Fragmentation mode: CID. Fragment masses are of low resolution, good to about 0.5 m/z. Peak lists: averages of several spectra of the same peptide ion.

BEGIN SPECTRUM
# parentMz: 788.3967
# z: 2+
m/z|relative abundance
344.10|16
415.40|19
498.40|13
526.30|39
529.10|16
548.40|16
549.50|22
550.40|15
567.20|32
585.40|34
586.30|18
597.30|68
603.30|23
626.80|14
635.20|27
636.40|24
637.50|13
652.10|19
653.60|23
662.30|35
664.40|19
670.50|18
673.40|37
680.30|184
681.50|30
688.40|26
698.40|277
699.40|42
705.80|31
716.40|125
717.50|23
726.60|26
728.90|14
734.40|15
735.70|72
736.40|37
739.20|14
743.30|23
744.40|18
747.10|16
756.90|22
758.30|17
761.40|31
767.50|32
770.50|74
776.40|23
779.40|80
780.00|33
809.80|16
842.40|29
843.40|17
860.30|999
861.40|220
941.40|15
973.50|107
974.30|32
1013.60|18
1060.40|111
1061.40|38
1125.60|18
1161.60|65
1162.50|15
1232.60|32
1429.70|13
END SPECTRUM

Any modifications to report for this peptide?
None.

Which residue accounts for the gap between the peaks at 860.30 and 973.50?
The step is 113.20; leucine or isoleucine (L/I) has residue mass 113.08 and matches it.

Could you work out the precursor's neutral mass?
Subtract 1.00728 from the m/z and multiply the result by 2: 1574.779 Da.

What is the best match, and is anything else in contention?
TELATSIPQSNEASK, high, 99%

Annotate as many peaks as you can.
585.40 b6-H2O, 586.30 b6-H2O iso1, 603.30 b6, 635.20 y6, 673.40 y13^2, 688.40 a7, 698.40 b7-H2O, 716.40 b7, 717.50 b7 iso1, 779.40 p-H2O^2, 842.40 y8-H2O, 860.30 y8, 861.40 y8 iso1, 973.50 y9, 1060.40 y10, 1061.40 y10 iso1, 1161.60 y11, 1162.50 y11 iso1, 1232.60 y12, 1429.70 b14

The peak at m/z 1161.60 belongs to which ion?
That's y11 at m/z 1161.60, in other words the last 11 residues (TSIPQSNEASK), charge 1+.

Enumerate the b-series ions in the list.
b6, b7 and b14.

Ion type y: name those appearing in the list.
y6, y8, y9, y10, y11, y12 and y13.